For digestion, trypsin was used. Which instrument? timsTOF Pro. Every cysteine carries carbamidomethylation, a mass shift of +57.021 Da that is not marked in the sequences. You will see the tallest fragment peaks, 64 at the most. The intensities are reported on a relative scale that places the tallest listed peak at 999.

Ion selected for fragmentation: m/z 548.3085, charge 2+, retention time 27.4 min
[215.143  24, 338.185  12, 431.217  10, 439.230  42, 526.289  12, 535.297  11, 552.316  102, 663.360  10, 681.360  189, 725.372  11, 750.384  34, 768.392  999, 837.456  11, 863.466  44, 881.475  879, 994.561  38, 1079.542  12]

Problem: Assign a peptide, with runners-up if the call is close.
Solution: TLISEITYR (99%)

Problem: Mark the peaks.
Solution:
215.143 → b2
338.185 → y2
431.217 → internal SEIT
439.230 → y3
526.289 → b5-H2O
552.316 → y4
681.360 → y5
750.384 → y6-H2O
768.392 → y6
863.466 → y7-H2O
881.475 → y7
994.561 → y8

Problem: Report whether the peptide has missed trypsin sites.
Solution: None present.

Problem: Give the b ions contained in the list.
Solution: b2.

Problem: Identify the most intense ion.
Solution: The annotation at m/z 768.392 is y6, which stands for the last 6 residues (SEITYR), charge 1+.